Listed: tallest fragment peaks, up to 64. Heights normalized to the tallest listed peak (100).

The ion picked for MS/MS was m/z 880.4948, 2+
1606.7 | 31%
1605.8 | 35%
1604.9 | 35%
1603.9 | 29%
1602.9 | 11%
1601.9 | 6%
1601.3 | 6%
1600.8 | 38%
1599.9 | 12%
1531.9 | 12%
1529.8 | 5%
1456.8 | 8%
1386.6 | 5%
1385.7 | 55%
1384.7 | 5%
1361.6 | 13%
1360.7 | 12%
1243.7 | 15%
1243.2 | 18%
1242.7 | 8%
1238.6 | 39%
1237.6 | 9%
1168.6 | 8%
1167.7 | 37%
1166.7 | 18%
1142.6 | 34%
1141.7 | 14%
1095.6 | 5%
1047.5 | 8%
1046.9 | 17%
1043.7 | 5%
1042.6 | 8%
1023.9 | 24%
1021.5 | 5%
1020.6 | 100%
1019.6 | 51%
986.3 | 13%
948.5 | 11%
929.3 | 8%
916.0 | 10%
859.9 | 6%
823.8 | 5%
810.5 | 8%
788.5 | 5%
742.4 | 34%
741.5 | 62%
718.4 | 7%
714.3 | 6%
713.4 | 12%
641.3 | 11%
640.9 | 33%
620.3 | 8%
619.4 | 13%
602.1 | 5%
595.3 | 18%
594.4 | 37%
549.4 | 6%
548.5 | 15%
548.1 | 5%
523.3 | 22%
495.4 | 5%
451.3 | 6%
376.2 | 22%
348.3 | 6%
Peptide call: [+304.2071]-AFAFPGFVPAYIR
Posterior probability: 0.99
Formula: C82[13C]7H127N17[15N]2O18; Mass error: -1.8 ppm; Explained intensity: 35%; Bond coverage: 8 of 12; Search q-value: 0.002; Protein: Urocanate hydratase (hutU, A0A291Q9T0); Location: 333-345; Protein's organism: Streptomyces formicae; Order not shown by the fragments: P5-F7, Y11-R13
Ion assignments:
- b4, 741.5
- y9, 1019.6
- b9, 1238.6
- b3, 594.4
- b4 13C, 742.4
- b2, 523.3
- b1, 376.2
- y10, 1166.7
- b3 13C, 595.3
- b8, 1141.7
- y5, 619.4
- a4, 713.4
- y11, 1237.6
- a5, 810.5
- b7, 1042.6
- y6, 718.4
- y3, 451.3
- a1, 348.3
- b7 13C, 1043.7
- a2, 495.4
- y12, 1384.7

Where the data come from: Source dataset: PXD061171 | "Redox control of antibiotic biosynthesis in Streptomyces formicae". Material from Streptomyces formicae was analysed. Sample conditions: material: whole-cell biomass; medium: SFM agar; time: 5 days growth. Protein digestion was performed with trypsin. Peptides were fragmented with CID and the spectra were recorded on Orbitrap Eclipse. Low-resolution MS/MS; allow 0.5 m/z on fragment masses.